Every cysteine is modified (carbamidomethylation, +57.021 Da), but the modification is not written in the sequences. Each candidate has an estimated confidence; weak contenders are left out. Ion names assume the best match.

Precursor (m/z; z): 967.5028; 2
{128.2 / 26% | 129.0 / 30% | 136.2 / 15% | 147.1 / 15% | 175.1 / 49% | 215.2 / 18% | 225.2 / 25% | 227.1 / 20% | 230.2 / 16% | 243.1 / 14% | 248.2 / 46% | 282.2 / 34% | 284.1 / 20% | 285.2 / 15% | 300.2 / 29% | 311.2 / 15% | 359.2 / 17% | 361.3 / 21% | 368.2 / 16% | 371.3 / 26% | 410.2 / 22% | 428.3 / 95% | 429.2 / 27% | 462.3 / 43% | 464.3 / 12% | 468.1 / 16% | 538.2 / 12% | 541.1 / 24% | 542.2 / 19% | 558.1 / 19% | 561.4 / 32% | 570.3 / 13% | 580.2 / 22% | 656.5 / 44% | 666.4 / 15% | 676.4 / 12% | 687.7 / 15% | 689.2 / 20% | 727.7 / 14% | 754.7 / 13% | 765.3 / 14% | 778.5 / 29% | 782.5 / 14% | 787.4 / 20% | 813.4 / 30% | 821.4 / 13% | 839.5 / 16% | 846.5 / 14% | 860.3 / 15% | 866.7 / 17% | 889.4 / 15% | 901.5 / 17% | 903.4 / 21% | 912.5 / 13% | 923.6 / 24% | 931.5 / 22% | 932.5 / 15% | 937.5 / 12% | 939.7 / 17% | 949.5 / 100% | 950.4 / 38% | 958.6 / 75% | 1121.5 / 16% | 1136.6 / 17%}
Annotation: [(147.1, "y1"), (248.2, "y2"), (361.3, "y3"), (462.3, "y4"), (561.4, "y5"), (676.4, "y6"), (813.4, "y7"), (912.5, "y8"), (1136.6, "y10"), (782.5, "y14++"), (846.5, "y16++"), (243.1, "b2"), (300.2, "b3"), (371.3, "b4"), (428.3, "b5"), (1121.5, "b11"), (129.0, "y1-H2O"), (230.2, "y2-H2O"), (225.2, "b2-H2O"), (282.2, "b3-H2O"), (410.2, "b5-H2O"), (128.2, "a1"), (215.2, "a2"), (958.6, "p-H2O++"), (429.2, "b5 iso1")]
Interpretation: [Acetyl]-ISGAGIQESHVHDVTITK [medium, 80%]

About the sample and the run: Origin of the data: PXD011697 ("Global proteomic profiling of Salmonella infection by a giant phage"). Origin (species): Salmonella phage SPN3US. The sample: material: cells; medium: M9CA medium with glucose. enzyme=trypsin. Recorded on Orbitrap Fusion Lumos. Fragments were measured at unit resolution, so match them within 0.5 m/z.